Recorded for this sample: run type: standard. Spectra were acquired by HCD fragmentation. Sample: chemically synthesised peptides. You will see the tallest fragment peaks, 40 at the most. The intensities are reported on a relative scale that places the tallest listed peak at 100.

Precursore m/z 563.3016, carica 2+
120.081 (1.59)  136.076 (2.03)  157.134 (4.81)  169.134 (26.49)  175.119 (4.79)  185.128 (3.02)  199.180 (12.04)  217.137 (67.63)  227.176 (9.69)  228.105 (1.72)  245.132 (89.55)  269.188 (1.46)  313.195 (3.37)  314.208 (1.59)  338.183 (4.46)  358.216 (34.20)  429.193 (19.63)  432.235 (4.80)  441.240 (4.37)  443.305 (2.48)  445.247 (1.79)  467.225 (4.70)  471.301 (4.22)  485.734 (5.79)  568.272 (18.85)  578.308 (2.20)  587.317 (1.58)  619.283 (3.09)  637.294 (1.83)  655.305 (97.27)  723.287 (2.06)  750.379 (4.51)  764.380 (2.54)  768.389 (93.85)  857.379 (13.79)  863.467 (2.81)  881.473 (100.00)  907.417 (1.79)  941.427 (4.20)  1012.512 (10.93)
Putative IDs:
- LMILSTEYR: confident
Molecular formula: C50H84N12O15S | Theoretical neutral mass: 1124.5900 Da | Share of listed intensity explained: 85% | Backbone bonds with an ion: 8 of 8 | Neutral mass: 1124.589 Da | Order not shown by the fragments: none
Fragment annotation:
| m/z | ion |
|---|---|
| 881.473 | y7 |
| 655.305 | y5 |
| 768.389 | y6 |
| 245.132 | b2 |
| 217.137 | a2 |
| 358.216 | b3 |
| 568.272 | y4 |
| 199.180 | int(IL-28) |
| 1012.512 | y8 |
| 227.176 | int(IL) |
| 432.235 | y7-18^2 |
| 175.119 | y1 |
| 467.225 | y3 |
| 750.379 | y6-18 |
| 338.183 | y2 |
| 441.240 | y7^2 |
| 471.301 | b4 |
| 863.467 | y7-18 |
| 443.305 | a4 |
| 136.076 | immonium Y |
| 637.294 | y5-18 |
| 445.247 | int(MILS) |
| 314.208 | int(ILS) |